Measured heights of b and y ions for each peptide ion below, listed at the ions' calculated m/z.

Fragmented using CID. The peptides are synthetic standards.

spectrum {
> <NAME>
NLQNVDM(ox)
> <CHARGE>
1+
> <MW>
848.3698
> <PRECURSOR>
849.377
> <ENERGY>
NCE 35
Mass,abundance,assignment
281.080,9,y2
356.193,8,b3
380.149,2,y3
470.236,19,b4
494.192,24,y4
569.304,100,b5
622.250,25,y5
684.331,30,b6
735.334,5,y6
}

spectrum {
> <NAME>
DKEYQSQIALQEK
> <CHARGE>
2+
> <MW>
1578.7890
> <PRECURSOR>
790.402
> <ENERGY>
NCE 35
Mass,abundance,assignment
244.129,6,b2
276.155,9,y2
373.172,19,b3
404.214,16,y3
517.298,31,y4
532.256,3,b9(2+)
536.235,16,b4
588.335,62,y5
664.294,15,b5
668.841,1,y11(2+)
701.419,31,y6
717.349,4,b12(2+)
732.888,84,y12(2+)
751.326,11,b6
829.478,17,y7
879.384,10,b7
916.510,100,y8
992.468,31,b8
1044.568,53,y9
1063.505,27,b9
1176.589,34,b10
1207.632,84,y10
1304.648,19,b11
1336.674,52,y11
1433.691,14,b12
}

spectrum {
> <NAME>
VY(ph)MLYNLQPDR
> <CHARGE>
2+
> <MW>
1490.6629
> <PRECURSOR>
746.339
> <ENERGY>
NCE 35
Mass,abundance,assignment
290.146,1,y2
314.674,2,y5(2+)
343.105,9,b2
387.199,100,y3
474.146,14,b3
515.257,39,y4
587.230,23,b4
628.341,16,y5
696.805,3,y10(2+)
742.384,2,y6
750.293,2,b5
864.336,13,b6
905.448,30,y7
977.420,37,b7
1018.532,12,y8
1105.479,85,b8
1149.572,13,y9
1202.532,1,b9
1317.558,2,b10
}

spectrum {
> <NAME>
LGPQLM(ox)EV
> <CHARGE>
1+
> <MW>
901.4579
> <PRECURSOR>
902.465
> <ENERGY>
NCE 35
Mass,abundance,assignment
394.164,3,y3
396.224,8,b4
507.248,11,y4
509.308,23,b5
635.307,2,y5
656.344,26,b6
732.360,100,y6
785.386,56,b7
789.381,9,y7
}

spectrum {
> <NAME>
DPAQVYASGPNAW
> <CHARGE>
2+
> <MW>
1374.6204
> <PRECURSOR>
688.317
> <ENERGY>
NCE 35
Mass,abundance,assignment
205.097,14,y1
276.134,4,y2
284.124,4,b3
412.183,16,b4
487.230,10,y4
511.251,75,b5
544.251,34,y5
631.283,74,y6
674.314,48,b6
702.321,36,y7
745.352,88,b7
832.384,40,b8
865.384,66,y8
889.405,10,b9
964.452,14,y9
986.458,3,b10
1092.511,3,y10
1100.501,12,b11
1171.538,100,b12
}

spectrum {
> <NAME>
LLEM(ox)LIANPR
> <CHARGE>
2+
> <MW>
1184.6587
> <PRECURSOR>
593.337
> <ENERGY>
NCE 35
Mass,abundance,assignment
175.119,6,y1
227.175,9,b2
272.172,76,y2
356.218,6,b3
386.215,79,y3
415.731,3,y7(2+)
457.252,100,y4
480.253,35,y8(2+)
503.253,35,b4
536.795,12,y9(2+)
570.336,68,y5
616.337,29,b5
683.420,32,y6
729.422,44,b6
800.459,53,b7
830.455,29,y7
914.502,47,b8
959.498,24,y8
1011.554,6,b9
}

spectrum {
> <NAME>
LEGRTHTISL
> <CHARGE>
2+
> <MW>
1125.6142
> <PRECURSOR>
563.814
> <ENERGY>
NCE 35
Mass,abundance,assignment
219.134,26,y2
243.134,12,b2
332.218,5,y3
347.685,2,b6(2+)
398.209,51,b7(2+)
414.240,2,y7(2+)
433.266,35,y4
442.751,33,y8(2+)
454.751,100,b8(2+)
456.257,7,b4
498.267,98,b9(2+)
507.272,28,y9(2+)
557.304,7,b5
671.372,7,y6
694.363,37,b6
795.411,14,b7
884.495,23,y8
908.495,19,b8
995.527,2,b9
1013.537,2,y9
}

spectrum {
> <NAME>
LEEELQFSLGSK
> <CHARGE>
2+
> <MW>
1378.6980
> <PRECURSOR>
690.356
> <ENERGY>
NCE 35
Mass,abundance,assignment
234.145,4,y2
243.134,24,b2
291.166,20,y3
372.177,16,b3
383.708,1,y7(2+)
404.250,22,y4
440.250,2,y8(2+)
491.282,50,y5
501.219,20,b4
569.293,19,y10(2+)
614.303,36,b5
633.814,8,y11(2+)
638.351,96,y6
742.362,38,b6
766.409,83,y7
879.493,51,y8
889.430,29,b7
976.462,14,b8
1008.536,35,y9
1089.546,18,b9
1137.579,100,y10
1146.568,9,b10
1233.600,10,b11
1266.621,4,y11
}

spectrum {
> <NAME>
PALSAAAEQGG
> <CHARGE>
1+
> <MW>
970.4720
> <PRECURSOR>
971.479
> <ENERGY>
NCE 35
Mass,abundance,assignment
282.181,1,b3
369.213,3,b4
440.250,5,b5
461.199,1,y5
511.287,11,b6
532.236,3,y6
582.325,14,b7
603.273,3,y7
690.305,5,y8
711.367,49,b8
803.389,8,y9
839.426,82,b9
874.427,2,y10
896.447,100,b10
}

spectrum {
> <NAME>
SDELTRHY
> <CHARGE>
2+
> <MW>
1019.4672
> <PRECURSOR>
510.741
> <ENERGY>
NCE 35
Mass,abundance,assignment
182.081,10,y1
203.066,28,b2
319.140,37,y2
332.109,34,b3
345.190,11,y5(2+)
409.711,100,y6(2+)
420.204,73,b7(2+)
445.193,8,b4
467.225,23,y7(2+)
475.241,25,y3
546.241,3,b5
576.289,94,y4
689.373,49,y5
702.342,45,b6
818.416,20,y6
839.401,30,b7
}